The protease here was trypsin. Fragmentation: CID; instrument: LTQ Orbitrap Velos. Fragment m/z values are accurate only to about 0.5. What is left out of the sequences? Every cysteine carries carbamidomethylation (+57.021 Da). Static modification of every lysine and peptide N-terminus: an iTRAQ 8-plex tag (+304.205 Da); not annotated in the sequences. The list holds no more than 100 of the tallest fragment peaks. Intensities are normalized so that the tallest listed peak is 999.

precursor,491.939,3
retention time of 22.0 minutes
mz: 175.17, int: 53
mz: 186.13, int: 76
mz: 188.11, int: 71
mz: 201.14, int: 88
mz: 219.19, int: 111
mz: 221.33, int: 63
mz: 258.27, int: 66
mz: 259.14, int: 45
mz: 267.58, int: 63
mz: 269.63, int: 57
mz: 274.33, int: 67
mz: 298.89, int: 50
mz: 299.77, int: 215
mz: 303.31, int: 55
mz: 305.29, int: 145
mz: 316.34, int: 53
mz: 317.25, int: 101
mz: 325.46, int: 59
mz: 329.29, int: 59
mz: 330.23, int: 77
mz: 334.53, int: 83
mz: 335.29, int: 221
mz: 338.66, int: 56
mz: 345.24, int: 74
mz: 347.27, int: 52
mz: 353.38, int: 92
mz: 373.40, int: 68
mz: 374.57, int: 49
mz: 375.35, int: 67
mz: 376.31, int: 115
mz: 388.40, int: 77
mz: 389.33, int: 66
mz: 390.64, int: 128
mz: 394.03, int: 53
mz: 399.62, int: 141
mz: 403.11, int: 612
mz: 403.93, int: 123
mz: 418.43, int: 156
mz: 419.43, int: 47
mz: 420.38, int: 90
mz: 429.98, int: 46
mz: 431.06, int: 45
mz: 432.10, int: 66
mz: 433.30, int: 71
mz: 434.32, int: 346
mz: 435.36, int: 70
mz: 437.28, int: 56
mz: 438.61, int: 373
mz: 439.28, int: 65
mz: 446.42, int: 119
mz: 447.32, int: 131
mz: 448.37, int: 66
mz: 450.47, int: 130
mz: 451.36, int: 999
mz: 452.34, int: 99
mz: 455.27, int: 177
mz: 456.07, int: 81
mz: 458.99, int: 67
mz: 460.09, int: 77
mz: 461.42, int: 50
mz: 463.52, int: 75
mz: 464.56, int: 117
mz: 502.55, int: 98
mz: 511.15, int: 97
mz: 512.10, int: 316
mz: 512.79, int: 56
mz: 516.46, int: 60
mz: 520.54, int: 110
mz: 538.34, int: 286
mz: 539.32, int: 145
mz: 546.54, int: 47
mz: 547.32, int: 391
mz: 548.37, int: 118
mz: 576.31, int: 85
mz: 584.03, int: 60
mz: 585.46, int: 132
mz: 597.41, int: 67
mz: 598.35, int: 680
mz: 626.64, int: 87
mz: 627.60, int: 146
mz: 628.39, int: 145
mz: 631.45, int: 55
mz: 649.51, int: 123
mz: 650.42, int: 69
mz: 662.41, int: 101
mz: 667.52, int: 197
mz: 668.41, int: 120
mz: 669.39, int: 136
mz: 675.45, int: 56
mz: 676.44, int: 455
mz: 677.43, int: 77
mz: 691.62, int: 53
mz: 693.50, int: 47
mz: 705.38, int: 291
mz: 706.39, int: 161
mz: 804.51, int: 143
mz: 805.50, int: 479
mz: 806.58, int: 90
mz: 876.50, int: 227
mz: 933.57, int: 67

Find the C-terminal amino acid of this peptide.
K, lysine.

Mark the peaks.
* 451.36 = y1
* 598.35 = y2
* 403.11 = b4++
* 805.50 = b4
* 676.44 = b3
* 547.32 = b2
* 438.61 = b5++
* 434.32 = b1
* 512.10 = b6++ or y6-H2O++
* 876.50 = b5
* 335.29 = y3++
* 299.77 = y2++
* 669.39 = y3
* 548.37 = b2 13C
* 464.56 = y5++
* 452.34 = y1 13C
* 806.58 = b4 13C
* 677.43 = b3 13C
* 433.30 = y1-H2O
* 435.36 = b1 13C

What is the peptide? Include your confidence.
#1 EIEEAM(ox)K | confident